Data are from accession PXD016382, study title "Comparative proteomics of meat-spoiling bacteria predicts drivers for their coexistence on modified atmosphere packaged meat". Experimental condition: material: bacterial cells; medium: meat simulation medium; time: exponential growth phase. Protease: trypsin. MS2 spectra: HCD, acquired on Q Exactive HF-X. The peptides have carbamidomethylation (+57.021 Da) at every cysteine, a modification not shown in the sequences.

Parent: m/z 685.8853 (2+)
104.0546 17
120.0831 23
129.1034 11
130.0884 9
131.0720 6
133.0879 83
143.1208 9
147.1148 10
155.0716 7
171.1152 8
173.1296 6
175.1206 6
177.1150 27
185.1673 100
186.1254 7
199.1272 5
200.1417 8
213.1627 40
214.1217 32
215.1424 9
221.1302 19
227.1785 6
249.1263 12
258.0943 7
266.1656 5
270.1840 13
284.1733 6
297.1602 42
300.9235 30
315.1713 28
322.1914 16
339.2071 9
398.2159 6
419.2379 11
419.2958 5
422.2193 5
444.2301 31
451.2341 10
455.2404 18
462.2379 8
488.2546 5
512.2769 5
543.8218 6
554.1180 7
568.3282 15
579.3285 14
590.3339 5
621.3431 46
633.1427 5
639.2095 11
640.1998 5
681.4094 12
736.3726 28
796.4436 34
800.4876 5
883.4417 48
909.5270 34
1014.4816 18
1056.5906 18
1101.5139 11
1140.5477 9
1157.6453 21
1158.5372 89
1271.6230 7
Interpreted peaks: 120.0831 is F immonium, 129.1034 is y1-H2O, 130.0884 is y1-NH3, 147.1148 is y1, 186.1254 is a2, 214.1217 is b2, 266.1656 is y2-H2O, 284.1733 is y2, 297.1602 is b3-H2O, 315.1713 is b3, 398.2159 is y3, 422.2193 is int LGNH, 444.2301 is b4-H2O, 455.2404 is y4, 462.2379 is b4, 568.3282 is y5, 579.3285 is y10(2+), 681.4094 is y6, 796.4436 is y7, 909.5270 is y8, 1056.5906 is y9, 1157.6453 is y10
Sequence: [Carbamyl]-GITFLDLLGNHK (0.85)
PTMs: carbamylation on the N-terminus; Precursor error: +15.1 ppm; Bonds covered: 10 of 11; Order taken from the database: G1-I2